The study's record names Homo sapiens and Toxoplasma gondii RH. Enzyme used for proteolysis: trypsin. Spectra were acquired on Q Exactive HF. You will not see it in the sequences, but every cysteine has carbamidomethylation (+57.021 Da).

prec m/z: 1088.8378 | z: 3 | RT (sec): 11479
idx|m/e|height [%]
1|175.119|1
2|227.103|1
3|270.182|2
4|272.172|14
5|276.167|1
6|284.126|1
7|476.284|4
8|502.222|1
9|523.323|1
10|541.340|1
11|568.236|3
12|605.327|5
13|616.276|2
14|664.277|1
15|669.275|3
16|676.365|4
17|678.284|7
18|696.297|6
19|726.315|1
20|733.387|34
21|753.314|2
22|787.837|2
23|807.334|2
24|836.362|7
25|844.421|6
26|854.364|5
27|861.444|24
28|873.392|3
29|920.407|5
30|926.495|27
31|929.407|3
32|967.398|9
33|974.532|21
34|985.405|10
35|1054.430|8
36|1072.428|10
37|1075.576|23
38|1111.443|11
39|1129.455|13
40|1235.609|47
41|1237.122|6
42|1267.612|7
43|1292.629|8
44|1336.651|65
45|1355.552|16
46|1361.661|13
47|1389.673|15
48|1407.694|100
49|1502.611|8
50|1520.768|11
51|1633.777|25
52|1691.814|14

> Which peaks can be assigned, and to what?
175.119 -> y1, 227.103 -> PE internal, 276.167 -> y2, 284.126 -> GPE internal, 476.284 -> y4, 568.236 -> b5, 605.327 -> y5, 616.276 -> PEFAGN internal, 669.275 -> b13-H2O++, 676.365 -> y6, 678.284 -> b13++, 696.297 -> b6, 733.387 -> y7, 753.314 -> b7, 807.334 -> b16-NH3++, 836.362 -> b8-H2O, 844.421 -> y8-NH3, 854.364 -> b8, 861.444 -> y8, 920.407 -> b18-H2O++, 929.407 -> b18++, 967.398 -> b9-H2O, 974.532 -> y9, 985.405 -> b9, 1054.430 -> b10-H2O, 1072.428 -> b10, 1075.576 -> y10, 1111.443 -> b11-H2O, 1129.455 -> b11, 1235.609 -> y11, 1336.651 -> y12, 1355.552 -> b13, 1389.673 -> y13-H2O, 1407.694 -> y13, 1502.611 -> b14, 1520.768 -> y14

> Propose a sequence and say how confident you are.
EETHAQGTMSGPEFAGNIATCTLQGAETVTR (confident)

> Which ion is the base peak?
The ion observed at m/z 1407.694 is y13. It represents the last 13 residues (ATCTLQGAETVTR), charge 1+.

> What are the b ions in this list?
b5, b6, b7, b8, b9, b10, b11, b13, b14 and b18.

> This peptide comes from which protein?
SAG-related sequence SRS19B (TGRH88_009860, A0A7J6KEY5, Toxoplasma gondii), residues 52 to 82.